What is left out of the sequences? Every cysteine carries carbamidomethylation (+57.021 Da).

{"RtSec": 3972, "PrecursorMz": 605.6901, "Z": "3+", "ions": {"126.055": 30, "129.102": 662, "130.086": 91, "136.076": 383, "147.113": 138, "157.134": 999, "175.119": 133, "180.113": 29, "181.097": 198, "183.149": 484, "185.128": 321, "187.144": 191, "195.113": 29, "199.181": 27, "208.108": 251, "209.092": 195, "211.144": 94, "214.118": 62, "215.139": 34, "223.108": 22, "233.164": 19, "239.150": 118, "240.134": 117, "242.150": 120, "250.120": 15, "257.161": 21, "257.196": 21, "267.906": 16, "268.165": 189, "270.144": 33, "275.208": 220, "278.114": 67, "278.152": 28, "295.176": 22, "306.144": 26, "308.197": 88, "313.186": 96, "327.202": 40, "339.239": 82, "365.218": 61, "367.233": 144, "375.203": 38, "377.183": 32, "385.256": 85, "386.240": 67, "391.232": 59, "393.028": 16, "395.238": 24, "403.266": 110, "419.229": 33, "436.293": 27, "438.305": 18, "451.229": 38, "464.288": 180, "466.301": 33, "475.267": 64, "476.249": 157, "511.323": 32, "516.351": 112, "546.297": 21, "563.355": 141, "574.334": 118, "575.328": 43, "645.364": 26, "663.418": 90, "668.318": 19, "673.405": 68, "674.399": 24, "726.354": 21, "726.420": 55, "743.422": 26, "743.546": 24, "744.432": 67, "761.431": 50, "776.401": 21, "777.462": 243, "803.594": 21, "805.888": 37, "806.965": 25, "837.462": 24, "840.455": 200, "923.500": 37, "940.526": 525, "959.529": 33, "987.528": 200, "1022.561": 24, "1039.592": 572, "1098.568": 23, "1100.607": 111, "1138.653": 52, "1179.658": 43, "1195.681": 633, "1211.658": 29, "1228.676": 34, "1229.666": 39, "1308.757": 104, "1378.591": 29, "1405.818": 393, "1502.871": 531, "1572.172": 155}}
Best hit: AIQPPIGVVYNFLQKK
P(correct): 0.99
Modifications: none | Formula: C87H139N21O21 | Mass error: +1.7 ppm | Cleavages seen: 14 of 15 | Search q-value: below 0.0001 | From protein: Small nuclear ribonucleoprotein E (A0A3Q0KUZ7) | Organism: Schistosoma mansoni | Order not shown by the fragments: A1-I2
Marked peaks:
y1-H2O+: 129.102
y1-NH3+: 130.086
immonium Y: 136.076
y1+: 147.113
a2+: 157.134
internal-PI-CO: 183.149
b2+: 185.128
internal-PP: 195.113
internal-PI: 211.144
internal-IQ: 242.150
internal-YN-CO: 250.120
internal-QK: 257.161
y2-H2O+: 257.196
internal-PIG: 268.165
y2+: 275.208
internal-YN: 278.114
b3-H2O+: 295.176
internal-PPI: 308.197
b3+: 313.186
internal-PPIG: 365.218
internal-PIGV: 367.233
internal-NFL: 375.203
internal-VYN: 377.183
y3-H2O+: 385.256
y3-NH3+: 386.240
y3+: 403.266
internal-GVVY: 419.229
internal-PPIGV: 464.288
internal-PIGVV: 466.301
internal-VVYN: 476.249
y4+: 516.351
internal-PPIGVV: 563.355
y5+: 663.418
y13-NH3++: 743.422
y6+: 777.462
y7-NH3+: 923.500
y7+: 940.526
y8-NH3+: 1022.561
y8+: 1039.592
y9+: 1138.653
y10+: 1195.681
y11+: 1308.757
y12+: 1405.818
y13+: 1502.871

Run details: Derived from Schistosoma mansoni. Sample details: material: esophageal fragment; time: adult, 45 days after mouse infection. The protease here was trypsin.